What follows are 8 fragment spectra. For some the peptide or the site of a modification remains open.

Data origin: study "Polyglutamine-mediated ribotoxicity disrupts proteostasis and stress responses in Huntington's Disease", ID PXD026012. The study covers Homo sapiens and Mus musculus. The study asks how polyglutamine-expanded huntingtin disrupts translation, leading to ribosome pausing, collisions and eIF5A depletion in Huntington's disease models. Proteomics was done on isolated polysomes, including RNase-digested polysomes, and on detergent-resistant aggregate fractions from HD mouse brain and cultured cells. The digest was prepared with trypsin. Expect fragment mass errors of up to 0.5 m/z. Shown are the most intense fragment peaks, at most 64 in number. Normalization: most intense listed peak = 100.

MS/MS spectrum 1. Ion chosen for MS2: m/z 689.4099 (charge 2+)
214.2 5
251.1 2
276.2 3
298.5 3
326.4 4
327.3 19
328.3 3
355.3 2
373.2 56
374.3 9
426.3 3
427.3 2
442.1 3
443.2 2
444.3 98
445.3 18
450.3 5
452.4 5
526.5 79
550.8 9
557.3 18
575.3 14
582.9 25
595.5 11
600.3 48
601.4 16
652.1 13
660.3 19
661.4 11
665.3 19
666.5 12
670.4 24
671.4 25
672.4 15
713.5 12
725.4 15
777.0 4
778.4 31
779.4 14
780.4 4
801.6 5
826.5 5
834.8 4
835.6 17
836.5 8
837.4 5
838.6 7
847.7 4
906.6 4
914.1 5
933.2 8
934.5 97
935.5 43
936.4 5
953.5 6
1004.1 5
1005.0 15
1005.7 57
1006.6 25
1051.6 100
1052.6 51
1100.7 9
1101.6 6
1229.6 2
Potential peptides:
- (carb)-GLIPQLIGVAPEK 45%
- (carb)-GLLPQLLGVAPEK 45%
Ion assignments, assuming the first: [(214.2, "b2"), (276.2, "y2"), (327.3, "b3"), (355.3, "y3-H2O"), (373.2, "y3"), (374.3, "y3 isotope"), (426.3, "y4-H2O"), (444.3, "y4"), (445.3, "y4 isotope"), (526.5, "y10 2+"), (582.9, "y11 2+"), (600.3, "y6"), (601.4, "y6 isotope"), (665.3, "b6"), (713.5, "y7"), (778.4, "b7"), (779.4, "b7 isotope"), (826.5, "y8"), (835.6, "b8"), (836.5, "b8 isotope"), (906.6, "a9"), (934.5, "b9"), (935.5, "b9 isotope"), (1005.7, "b10"), (1006.6, "b10 isotope"), (1051.6, "y10"), (1052.6, "y10 isotope")]

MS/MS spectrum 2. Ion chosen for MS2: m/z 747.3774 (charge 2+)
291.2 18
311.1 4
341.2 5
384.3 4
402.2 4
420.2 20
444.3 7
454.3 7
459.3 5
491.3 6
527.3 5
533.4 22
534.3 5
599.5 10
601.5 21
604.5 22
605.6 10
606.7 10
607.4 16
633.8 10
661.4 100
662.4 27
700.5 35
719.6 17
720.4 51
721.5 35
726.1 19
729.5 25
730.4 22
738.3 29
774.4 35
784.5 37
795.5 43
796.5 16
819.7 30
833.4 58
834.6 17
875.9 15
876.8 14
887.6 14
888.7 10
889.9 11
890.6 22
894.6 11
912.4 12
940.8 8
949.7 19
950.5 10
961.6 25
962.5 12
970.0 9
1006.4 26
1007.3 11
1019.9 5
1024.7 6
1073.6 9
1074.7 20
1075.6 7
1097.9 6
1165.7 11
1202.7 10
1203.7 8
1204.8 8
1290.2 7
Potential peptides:
- (carb)-DGLDYILGALESGK 90%
Bond coverage: 9 of 13
Ion assignments: [(291.2, "y3"), (311.1, "b3-H2O"), (402.2, "y4-H2O"), (420.2, "y4"), (444.3, "b4"), (533.4, "y5"), (534.3, "y5 isotope"), (604.5, "y6"), (605.6, "y6 isotope"), (607.4, "b5"), (661.4, "y7"), (662.4, "y7 isotope"), (720.4, "b6"), (738.3, "p-H2O 2+"), (774.4, "y8"), (833.4, "b7"), (834.6, "b7 isotope"), (887.6, "y9"), (888.7, "y9 isotope"), (890.6, "b8"), (961.6, "b9"), (962.5, "b9 isotope"), (1074.7, "b10"), (1075.6, "b10 isotope"), (1165.7, "y11")]

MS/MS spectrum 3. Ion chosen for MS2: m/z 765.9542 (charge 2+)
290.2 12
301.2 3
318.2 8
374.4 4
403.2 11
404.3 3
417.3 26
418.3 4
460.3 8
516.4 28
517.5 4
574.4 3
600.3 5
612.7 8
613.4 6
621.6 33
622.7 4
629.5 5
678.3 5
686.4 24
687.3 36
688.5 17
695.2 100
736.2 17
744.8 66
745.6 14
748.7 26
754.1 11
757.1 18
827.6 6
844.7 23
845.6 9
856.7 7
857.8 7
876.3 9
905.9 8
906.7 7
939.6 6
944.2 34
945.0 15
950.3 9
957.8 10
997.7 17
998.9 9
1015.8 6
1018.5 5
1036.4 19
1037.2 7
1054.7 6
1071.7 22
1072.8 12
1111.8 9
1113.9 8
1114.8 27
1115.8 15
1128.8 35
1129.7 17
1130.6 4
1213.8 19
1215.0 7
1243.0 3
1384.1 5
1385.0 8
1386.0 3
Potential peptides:
- YGPGTVLVGLK(carb)KQK 85%
Bond coverage: 6 of 13
Ion assignments: [(290.2, "a3"), (301.2, "b3-NH3"), (318.2, "b3"), (403.2, "y3"), (404.3, "y3 isotope"), (574.4, "y4"), (687.3, "y5"), (744.8, "y6"), (745.6, "y6 isotope"), (757.1, "p-H2O 2+"), (844.7, "b9"), (845.6, "b9 isotope"), (957.8, "b10"), (1111.8, "b11-NH3"), (1128.8, "b11"), (1129.7, "b11 isotope"), (1213.8, "y11"), (1215.0, "y11 isotope"), (1385.0, "b13"), (1386.0, "b13 isotope")]

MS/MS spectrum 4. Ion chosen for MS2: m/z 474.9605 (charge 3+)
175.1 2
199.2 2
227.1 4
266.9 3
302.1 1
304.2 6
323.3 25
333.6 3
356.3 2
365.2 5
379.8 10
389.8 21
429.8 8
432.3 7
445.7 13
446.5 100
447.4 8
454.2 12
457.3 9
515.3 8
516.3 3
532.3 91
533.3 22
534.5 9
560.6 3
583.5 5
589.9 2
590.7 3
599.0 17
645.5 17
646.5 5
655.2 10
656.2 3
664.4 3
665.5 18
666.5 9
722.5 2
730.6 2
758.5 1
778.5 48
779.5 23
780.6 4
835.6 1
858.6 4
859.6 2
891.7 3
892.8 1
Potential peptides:
- LLEPVLLLGK(carb)ER 90%
Bond coverage: 8 of 11
Ion assignments: [(175.1, "y1"), (199.2, "a2"), (266.9, "y4 2+"), (304.2, "y2"), (323.3, "y5 2+"), (356.3, "b3"), (379.8, "y6 2+"), (389.8, "b7 2+"), (446.5, "b8 2+"), (457.3, "y3-H2O"), (515.3, "y4-NH3"), (516.3, "y4-NH3 isotope"), (532.3, "y4"), (533.3, "y4 isotope"), (560.6, "b10 2+"), (589.9, "y10-H2O 2+"), (599.0, "y10 2+"), (645.5, "y5"), (655.2, "y11 2+"), (665.5, "b6"), (666.5, "b6 isotope"), (758.5, "y6"), (778.5, "b7"), (779.5, "b7 isotope"), (891.7, "b8"), (892.8, "b8 isotope")]

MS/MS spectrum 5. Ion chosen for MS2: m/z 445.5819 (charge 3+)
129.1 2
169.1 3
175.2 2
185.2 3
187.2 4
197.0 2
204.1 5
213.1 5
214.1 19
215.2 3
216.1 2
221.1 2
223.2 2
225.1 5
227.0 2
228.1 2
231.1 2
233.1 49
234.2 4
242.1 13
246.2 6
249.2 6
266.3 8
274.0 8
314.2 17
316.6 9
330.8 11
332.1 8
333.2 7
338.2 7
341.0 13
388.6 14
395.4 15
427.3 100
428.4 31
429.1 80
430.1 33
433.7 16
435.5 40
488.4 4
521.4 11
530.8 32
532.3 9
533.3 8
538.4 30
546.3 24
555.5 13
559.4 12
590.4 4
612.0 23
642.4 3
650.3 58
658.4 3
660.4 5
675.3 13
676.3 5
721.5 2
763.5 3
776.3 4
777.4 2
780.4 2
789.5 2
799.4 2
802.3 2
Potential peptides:
- FK(cam)LITEDVQGK 35%
- (cam)-FKLITEDVQGK 35%
Ion assignments, assuming the first: [(187.2, "y2-NH3"), (204.1, "y2"), (274.0, "y5 2+"), (314.2, "y3-H2O"), (330.8, "b5 2+"), (332.1, "y3"), (338.2, "y6 2+"), (388.6, "y7 2+"), (395.4, "b6 2+"), (546.3, "y5"), (559.4, "b4"), (642.4, "b5-H2O"), (660.4, "b5"), (675.3, "y6"), (676.3, "y6 isotope"), (776.3, "y7"), (777.4, "y7 isotope"), (789.5, "b6")]

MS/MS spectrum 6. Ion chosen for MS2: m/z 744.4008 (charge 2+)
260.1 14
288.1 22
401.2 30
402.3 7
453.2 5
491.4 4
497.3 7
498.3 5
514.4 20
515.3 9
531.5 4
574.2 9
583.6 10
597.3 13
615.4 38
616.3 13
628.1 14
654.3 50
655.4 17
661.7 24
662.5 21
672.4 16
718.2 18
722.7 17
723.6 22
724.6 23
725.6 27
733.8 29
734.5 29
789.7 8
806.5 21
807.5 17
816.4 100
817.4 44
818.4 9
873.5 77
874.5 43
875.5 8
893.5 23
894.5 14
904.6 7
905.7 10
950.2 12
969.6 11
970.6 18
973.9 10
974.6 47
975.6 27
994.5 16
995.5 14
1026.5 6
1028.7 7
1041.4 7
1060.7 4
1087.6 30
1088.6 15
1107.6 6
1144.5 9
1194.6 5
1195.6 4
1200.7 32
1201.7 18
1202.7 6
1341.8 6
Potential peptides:
- (cam)-MVIITGPPEAQFK 55%
- M(cam)VIITGPPEAQFK 15%
Ion assignments, assuming the first: [(260.1, "a2"), (288.1, "b2"), (401.2, "b3"), (402.3, "b3 isotope"), (497.3, "b4-NH3"), (514.4, "b4"), (515.3, "b4 isotope"), (597.3, "b5-H2O"), (615.4, "b5"), (616.3, "b5 isotope"), (654.3, "b6-H2O"), (655.4, "b6-H2O isotope"), (672.4, "b6"), (816.4, "y7"), (817.4, "y7 isotope"), (873.5, "y8"), (874.5, "y8 isotope"), (974.6, "y9"), (975.6, "y9 isotope"), (1087.6, "y10"), (1088.6, "y10 isotope"), (1194.6, "b11"), (1195.6, "b11 isotope"), (1200.7, "y11"), (1201.7, "y11 isotope"), (1341.8, "b12")]

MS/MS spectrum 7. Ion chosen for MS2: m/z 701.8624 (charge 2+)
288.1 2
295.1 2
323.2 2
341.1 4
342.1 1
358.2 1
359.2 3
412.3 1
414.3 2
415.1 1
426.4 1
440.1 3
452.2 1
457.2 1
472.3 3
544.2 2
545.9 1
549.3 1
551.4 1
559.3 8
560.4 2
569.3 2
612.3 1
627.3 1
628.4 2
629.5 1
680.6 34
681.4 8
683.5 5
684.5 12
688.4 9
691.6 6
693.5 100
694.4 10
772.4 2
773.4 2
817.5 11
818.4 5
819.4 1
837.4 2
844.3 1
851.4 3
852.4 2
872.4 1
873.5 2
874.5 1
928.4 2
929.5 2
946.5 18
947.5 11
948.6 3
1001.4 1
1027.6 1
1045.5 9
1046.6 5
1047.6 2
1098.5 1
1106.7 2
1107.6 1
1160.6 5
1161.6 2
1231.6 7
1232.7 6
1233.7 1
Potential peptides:
- (carb)-KADVEEESLALR 80%
- K(carb)ADVEEESLALR 5%
Ion assignments, assuming the first: [(341.1, "b3-NH3"), (359.2, "y3"), (440.1, "b4-NH3"), (472.3, "y4"), (559.3, "y5"), (560.4, "y5 isotope"), (569.3, "b5-NH3"), (688.4, "y6"), (817.5, "y7"), (818.4, "y7 isotope"), (928.4, "y8-H2O"), (946.5, "y8"), (947.5, "y8 isotope"), (1045.5, "y9"), (1046.6, "y9 isotope"), (1160.6, "y10"), (1161.6, "y10 isotope"), (1231.6, "y11"), (1232.7, "y11 isotope")]

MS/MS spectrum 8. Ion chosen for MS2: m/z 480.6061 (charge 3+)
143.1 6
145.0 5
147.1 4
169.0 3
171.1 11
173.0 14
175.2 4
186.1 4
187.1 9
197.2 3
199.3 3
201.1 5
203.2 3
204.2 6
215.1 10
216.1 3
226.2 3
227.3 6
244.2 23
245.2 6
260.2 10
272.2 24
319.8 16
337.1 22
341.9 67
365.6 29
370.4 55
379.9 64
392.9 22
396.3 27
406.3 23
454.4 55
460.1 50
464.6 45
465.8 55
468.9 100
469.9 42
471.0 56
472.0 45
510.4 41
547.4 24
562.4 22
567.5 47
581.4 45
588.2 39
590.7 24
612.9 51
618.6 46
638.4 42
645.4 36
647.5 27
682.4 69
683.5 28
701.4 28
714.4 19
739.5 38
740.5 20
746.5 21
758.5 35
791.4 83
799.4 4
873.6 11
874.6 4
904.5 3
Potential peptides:
- C(cam)KELGITALH(cam)IK 60%
- (cam)-C(cam)KELGITALHIK 5%
Ion assignments, assuming the first: [(145.0, "b2 2+"), (147.1, "y1"), (260.2, "y2"), (272.2, "b2-NH3"), (319.8, "y5 2+"), (341.9, "y9 3+"), (370.4, "y6 2+"), (392.9, "b7-H2O 2+"), (454.4, "y3"), (567.5, "y4"), (588.2, "b5"), (590.7, "b10 2+"), (638.4, "y5"), (647.5, "b11 2+"), (701.4, "b6"), (739.5, "y6"), (740.5, "y6 isotope"), (873.6, "b8"), (874.6, "b8 isotope")]